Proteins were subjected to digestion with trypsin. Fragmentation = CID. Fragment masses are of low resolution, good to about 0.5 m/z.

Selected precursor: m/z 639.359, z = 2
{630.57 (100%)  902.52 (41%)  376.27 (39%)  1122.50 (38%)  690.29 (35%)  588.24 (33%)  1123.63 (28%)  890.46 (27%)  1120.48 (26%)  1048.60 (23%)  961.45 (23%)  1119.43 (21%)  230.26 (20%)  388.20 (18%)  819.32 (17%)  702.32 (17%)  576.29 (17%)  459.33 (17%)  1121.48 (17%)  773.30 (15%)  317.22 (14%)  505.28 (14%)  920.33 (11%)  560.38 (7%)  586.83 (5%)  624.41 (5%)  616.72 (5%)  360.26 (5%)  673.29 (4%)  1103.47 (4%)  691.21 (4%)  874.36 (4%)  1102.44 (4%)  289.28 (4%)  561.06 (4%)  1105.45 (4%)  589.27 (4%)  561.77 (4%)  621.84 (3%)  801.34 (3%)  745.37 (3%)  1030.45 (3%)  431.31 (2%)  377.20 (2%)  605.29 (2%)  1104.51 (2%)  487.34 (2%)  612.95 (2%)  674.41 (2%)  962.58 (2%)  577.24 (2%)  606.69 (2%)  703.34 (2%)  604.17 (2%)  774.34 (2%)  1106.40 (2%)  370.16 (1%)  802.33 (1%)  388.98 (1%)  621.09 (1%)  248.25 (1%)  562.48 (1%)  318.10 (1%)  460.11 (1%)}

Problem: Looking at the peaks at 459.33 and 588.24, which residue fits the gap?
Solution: With a residue mass of 129.04, glutamate (E) matches the gap of 128.91.

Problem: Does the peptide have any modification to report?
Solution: Yes, a TMT 6/10/11-plex tag on the N-terminus and a TMT 6/10/11-plex tag on K8.

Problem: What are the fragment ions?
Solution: {"376.27": "y1 +K[+229.1629]", "505.28": "y2 +E", "576.29": "y3 +A", "690.29": "y4 +N", "819.32": "y5 +E", "890.46": "y6 +A", "961.45": "y7 +A", "317.22": "b1 +[+229.1629]-S", "388.20": "b2 +A", "459.33": "b3 +A", "588.24": "b4 +E", "702.32": "b5 +N", "773.30": "b6 +A", "902.52": "b7 +E", "487.34": "y2-H2O", "673.29": "y4-NH3", "801.34": "y5-H2O", "370.16": "b2-H2O", "289.28": "a1", "360.26": "a2", "431.31": "a3", "560.38": "a4", "745.37": "a6", "874.36": "a7", "630.57": "parent-H2O²⁺", "377.20": "y1+i", "577.24": "y3+i", "589.27": "b4+i", "674.41": "y4-NH3+i", "691.21": "y4+i", "703.34": "b5+i", "774.34": "b6+i", "962.58": "y7+i"}

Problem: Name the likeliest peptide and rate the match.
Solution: [+229.1629]-SAAENAEK[+229.1629] - 99%

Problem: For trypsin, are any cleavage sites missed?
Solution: No.

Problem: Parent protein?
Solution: Isoform 2 of Leucine-rich repeat flightless-interacting protein 1 (Lrrfip1, Q3UZ39-2), residues 570 to 577 (other genes whose proteins hold it: 2).

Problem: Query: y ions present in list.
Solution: y1, y2, y3, y4, y5, y6 and y7.